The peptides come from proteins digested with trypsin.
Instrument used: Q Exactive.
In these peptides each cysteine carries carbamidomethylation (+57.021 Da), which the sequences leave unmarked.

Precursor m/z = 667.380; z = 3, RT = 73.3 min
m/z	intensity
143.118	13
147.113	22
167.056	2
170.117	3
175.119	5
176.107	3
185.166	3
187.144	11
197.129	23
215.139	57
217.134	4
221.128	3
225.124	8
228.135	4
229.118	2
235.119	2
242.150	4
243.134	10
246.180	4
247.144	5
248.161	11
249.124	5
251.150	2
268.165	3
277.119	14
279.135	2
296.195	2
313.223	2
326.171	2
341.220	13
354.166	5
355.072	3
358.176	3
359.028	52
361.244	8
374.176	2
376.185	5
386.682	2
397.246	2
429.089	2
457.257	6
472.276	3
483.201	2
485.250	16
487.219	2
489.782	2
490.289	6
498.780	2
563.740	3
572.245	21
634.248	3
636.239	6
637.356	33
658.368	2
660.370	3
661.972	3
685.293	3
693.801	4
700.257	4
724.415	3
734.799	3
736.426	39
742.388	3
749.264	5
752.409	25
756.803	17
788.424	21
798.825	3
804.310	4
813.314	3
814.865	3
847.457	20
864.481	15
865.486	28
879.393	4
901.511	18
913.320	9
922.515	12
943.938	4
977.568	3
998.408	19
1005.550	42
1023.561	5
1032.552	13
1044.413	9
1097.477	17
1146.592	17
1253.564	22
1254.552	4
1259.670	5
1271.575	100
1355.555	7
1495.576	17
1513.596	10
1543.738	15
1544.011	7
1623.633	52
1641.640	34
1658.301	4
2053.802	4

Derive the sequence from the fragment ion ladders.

A precursor at m/z 667.380 with charge 3+ means a neutral mass of 1999.118 Da.

From a start of water plus a proton (19.018), the y ions read from the C-terminal end:
y1 147.113: +128.095 = K
y2 248.161: +101.048 = T
y3 361.244: +113.083 = L/I
y4 490.289: +129.045 = E
y5 637.356: +147.067 = F
y6 736.426: +99.070 = V
y7 864.481: +128.055 = Q
y8 977.568: +113.087 = L/I
Remaining mass between the last y ion and MH+: 1022.56 = residues not identified by this step

In the b series, reading runs from the N-terminus and begins at a proton (1.007):
b2 249.124: +248.117 = a gap that could be F + T
b4 485.250: +236.126 = a gap that could be H + V
b ion 752.409: +267.159 = residues not identified by this step
b ion 865.486: +113.077 = L/I
b ion 922.515: +57.029 = G
b ion 1023.561: +101.046 = T

Partial sequence: [gap 248.117][gap 236.126][gap 267.159]LGTLQVFELTK. Each L may be isoleucine.

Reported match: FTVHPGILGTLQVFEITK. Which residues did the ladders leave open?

FT weighs 248.116, for the gap of 248.117.
VH weighs 236.127, for the gap of 236.126.
PGI weighs 267.158, for the gap of 267.159.
Calculated mass 1999.114 Da; observed 1999.118 Da.

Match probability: 0.99
Assigned peaks: 1005.550 b10-18, 736.426 y6, 637.356 y5, 865.486 b8, 752.409 b7, 147.113 y1, 847.457 y7-17, 485.250 b4, 864.481 y7, 341.220 int(LQV), 922.515 b9, 248.161 y2, 361.244 y3, 457.257 a4, 490.289 y4, 1023.561 b10, 249.124 b2, 376.185 int(VFE), 268.165 int(PGI), 977.568 y8, 724.415 a7, 358.176 int(VFE-18), 221.128 a2, 472.276 y4-18